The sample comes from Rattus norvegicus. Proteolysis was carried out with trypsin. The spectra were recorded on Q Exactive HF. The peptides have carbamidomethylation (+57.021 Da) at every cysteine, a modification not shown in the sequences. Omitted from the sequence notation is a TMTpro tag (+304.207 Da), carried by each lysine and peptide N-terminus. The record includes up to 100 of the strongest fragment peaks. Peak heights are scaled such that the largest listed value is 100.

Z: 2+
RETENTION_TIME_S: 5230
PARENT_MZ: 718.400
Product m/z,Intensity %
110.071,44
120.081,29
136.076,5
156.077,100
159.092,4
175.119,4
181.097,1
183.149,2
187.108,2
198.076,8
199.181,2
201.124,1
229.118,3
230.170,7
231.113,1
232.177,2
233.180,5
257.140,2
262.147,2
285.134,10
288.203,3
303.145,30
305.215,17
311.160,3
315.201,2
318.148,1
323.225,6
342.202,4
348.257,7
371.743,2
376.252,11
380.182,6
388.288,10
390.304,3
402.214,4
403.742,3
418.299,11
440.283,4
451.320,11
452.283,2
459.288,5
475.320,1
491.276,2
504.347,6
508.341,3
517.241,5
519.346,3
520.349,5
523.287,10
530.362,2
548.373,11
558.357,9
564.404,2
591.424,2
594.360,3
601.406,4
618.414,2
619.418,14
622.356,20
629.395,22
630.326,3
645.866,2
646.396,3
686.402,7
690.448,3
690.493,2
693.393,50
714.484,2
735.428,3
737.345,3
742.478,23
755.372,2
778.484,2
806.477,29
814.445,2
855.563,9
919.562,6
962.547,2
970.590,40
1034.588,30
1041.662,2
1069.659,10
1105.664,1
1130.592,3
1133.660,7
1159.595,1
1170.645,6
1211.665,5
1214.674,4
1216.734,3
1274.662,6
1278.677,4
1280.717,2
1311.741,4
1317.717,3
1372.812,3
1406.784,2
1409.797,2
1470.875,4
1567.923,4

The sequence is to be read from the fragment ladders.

The precursor has m/z 718.400 and charge 2+, which gives a neutral mass of 1434.785 Da.

y ladder from the C-terminus, baseline water + proton = 19.018:
y1 156.077: +137.059 = H
y2 303.145: +147.068 = F
y3 402.214: +99.069 = V
y4 517.241: +115.027 = D
y5 630.326: +113.085 = L/I
y7 814.445: +184.119 = tentatively A + L/I, order unknown
Remaining mass between the last y ion and MH+: 621.35 = an open gap

The b ions, taken from the N-terminus, build up from a proton (1.007):
b1 376.252: +375.245 = A with the terminal +304.21
b2 523.287: +147.035 = M(+15.99)
b3 622.356: +99.069 = V
b4 693.393: +71.037 = A
b5 806.477: +113.084 = L/I
b6 919.562: +113.085 = L/I
b7 1034.588: +115.026 = D
b8 1133.660: +99.072 = V
b9 1280.717: +147.057 = F
From the final b ion to the whole peptide (MH+ minus water): 137.07 = H

matched_peptide = AM(+15.99)VALIDVFH; calculated_mass = 1434.787 Da. The mass differences alone cannot distinguish L from I.

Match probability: 0.99
Assignments: 110.071 immonium H; 120.081 immonium F; 156.077 y1; 201.124 internal-ID-CO; 229.118 internal-ID; 285.134 y2-H2O; 303.145 y2; 305.215 cleaved tag; 318.148 internal-M(+15.99)VA; 342.202 internal-LID; 348.257 a1; 376.252 b1; 402.214 y3; 459.288 b2-CH4SO; 517.241 y4; 523.287 b2; 558.357 b3-CH4SO; 594.360 a3; 622.356 b3; 629.395 b4-CH4SO; 630.326 y5; 686.402 prec-CH4SO++; 693.393 b4; 742.478 b5-CH4SO; 778.484 a5; 806.477 b5; 814.445 y7; 855.563 b6-CH4SO; 919.562 b6; 970.590 b7-CH4SO; 1034.588 b7; 1069.659 b8-CH4SO; 1105.664 a8; 1133.660 b8; 1216.734 b9-CH4SO; 1280.717 b9